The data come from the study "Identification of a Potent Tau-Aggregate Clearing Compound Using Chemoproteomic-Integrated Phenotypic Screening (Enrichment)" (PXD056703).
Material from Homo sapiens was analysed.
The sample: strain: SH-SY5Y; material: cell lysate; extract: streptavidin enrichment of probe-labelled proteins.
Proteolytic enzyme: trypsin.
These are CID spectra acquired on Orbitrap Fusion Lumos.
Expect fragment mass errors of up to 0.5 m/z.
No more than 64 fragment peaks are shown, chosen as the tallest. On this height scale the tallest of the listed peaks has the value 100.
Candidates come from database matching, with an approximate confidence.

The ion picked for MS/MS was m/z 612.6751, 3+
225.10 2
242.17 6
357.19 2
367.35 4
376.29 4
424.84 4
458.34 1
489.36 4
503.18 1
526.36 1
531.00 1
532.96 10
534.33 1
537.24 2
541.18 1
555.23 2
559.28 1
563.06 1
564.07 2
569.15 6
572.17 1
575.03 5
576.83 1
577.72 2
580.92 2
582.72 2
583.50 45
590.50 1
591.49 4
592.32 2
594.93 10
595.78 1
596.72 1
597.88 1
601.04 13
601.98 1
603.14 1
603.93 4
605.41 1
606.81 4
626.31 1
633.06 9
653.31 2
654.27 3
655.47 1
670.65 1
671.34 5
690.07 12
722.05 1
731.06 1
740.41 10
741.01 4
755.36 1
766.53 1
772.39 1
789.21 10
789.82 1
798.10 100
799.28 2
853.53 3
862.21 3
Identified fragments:
y1 +K[TMT6plex] 376.29
y2^2 +K[TMT6plex] 367.35
y3^2 +D 424.84
y4^2 +E 489.36
y5^2 +S 532.96
y6^2 +T 583.50
y7^2 +V 633.06
y8^2 +N 690.07
y9^2 +T 740.41
y10^2 +D 798.10
y11^2 +Q 862.21
b2 +IQ 242.17
b3 +D 357.19
b6 +TNV 671.34
y10-H2O^2 789.21
b2-NH3 225.10
b6-NH3 654.27
parent-H2O^3 606.81
b6-NH3+i 655.47
Possible peptides:
- IQDTNVTSEDK[TMT6plex]K[TMT6plex]	near certain, 99%
Backbone bonds with an ion: 11 of 11
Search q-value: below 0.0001
Neutral mass: 1835.003 Da
Residues whose order the peaks leave open: none